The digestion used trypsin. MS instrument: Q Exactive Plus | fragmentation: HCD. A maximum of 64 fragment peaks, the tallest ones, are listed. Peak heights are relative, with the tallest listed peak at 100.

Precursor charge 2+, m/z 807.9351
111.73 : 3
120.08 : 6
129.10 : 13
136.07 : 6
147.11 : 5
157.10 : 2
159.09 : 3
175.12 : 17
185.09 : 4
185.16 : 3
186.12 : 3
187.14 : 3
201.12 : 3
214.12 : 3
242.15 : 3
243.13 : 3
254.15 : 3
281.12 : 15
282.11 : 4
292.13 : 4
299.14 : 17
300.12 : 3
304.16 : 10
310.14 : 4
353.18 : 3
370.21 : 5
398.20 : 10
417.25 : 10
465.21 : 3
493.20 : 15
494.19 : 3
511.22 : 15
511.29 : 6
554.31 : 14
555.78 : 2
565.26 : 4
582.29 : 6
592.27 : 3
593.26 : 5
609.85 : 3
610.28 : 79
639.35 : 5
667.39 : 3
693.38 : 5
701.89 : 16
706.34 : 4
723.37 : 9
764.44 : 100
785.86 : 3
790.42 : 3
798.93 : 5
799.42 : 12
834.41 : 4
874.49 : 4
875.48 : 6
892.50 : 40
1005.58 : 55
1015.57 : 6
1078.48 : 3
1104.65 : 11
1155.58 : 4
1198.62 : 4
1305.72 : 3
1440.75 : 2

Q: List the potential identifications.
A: {"[Gln->pyro-Glu]-QTPSNVLQPLHIER": "99%"}

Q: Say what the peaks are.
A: 764.44 -> y6 | 610.28 -> b6 | 1005.58 -> y8 | 892.50 -> y7 | 299.14 -> int. PSN | 175.12 -> y1 | 701.89 -> y12^2 | 281.12 -> int. PSN-H2O | 511.22 -> b5 | 493.20 -> b5-H2O | 554.31 -> y4 | 799.42 -> parent-NH3^2 | 1104.65 -> y9 | 398.20 -> int. PSNV | 304.16 -> y2 | 417.25 -> y3 | 723.37 -> b7 | 511.29 -> int. PSNVL | 582.29 -> a6 | 875.48 -> y7-NH3 | 798.93 -> parent-H2O^2 | 693.38 -> y12-NH3^2 | 593.26 -> b6-NH3 | 639.35 -> int. PSNVLQ | 1198.62 -> b11 | 310.14 -> b3 | 292.13 -> b3-H2O | 706.34 -> b7-NH3 | 185.09 -> a2 | 874.49 -> y7-H2O | 834.41 -> b8-NH3 | 609.85 -> y10^2 | 592.27 -> b6-H2O | 667.39 -> y5 | 242.15 -> int. LQ | 1305.72 -> y11 | 214.12 -> int. NV | 186.12 -> int. NV-CO | 494.19 -> b5-NH3 | 243.13 -> int. IE | 1440.75 -> b13

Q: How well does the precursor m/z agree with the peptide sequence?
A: By calculation the m/z is 807.9336, which means an error of +1.9 ppm.

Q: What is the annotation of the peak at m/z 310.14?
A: The signal at m/z 310.14 is annotated b3: the first 3 residues (QTP), charge 1+.